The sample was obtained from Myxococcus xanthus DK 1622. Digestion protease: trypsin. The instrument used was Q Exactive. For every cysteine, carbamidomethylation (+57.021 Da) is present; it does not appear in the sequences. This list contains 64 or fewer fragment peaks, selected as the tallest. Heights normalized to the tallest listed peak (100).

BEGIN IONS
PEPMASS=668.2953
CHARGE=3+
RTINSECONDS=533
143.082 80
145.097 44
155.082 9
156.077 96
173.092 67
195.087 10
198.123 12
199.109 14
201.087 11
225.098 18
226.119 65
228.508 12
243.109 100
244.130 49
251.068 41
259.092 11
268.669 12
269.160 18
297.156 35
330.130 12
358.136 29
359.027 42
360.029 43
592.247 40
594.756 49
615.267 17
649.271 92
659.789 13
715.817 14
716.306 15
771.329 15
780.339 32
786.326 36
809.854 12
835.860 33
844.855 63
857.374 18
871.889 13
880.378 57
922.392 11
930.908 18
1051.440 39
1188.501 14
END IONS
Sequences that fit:
1. AATAEELEHGHAHGPHDSH	firm
Calculated mass: 2001.8678 Da | Explained intensity: 82% | Bond coverage: 14 of 18 | From protein: Peptidyl-prolyl cis-trans isomerase (BHS09_18915, A0AAE6KWD1) | Protein positions: 142-160 | Stretches of unproven order: L7-E8, G10-H11, P15-H16
Peaks accounted for: y(2) at 243.109 | y(1) at 156.077 | y(6) at 649.271 | b(2) at 143.082 | internal AT at 173.092 | b(3)-H2O at 226.119 | y(15)++ at 844.855 | y(16)++ at 880.378 | b(3) at 244.130 | y(11)++ at 594.756 | internal AT-CO at 145.097 | y(5) at 592.247 | y(10) at 1051.440 | y(7) at 786.326 | b(4)-H2O at 297.156 | y(15)-H2O++ at 835.860 | y(14)++ at 780.339 | y(3) at 358.136 | y(8) at 857.374 | y(17)++ at 930.908 | y(2)-H2O at 225.098 | y(14)-H2O++ at 771.329 | y(13)++ at 715.817 | y(11) at 1188.501 | b(17)-H2O++ at 871.889 | internal AEE at 330.130 | internal EE at 259.092 | internal AE at 201.087 | internal HG at 195.087 | internal GP at 155.082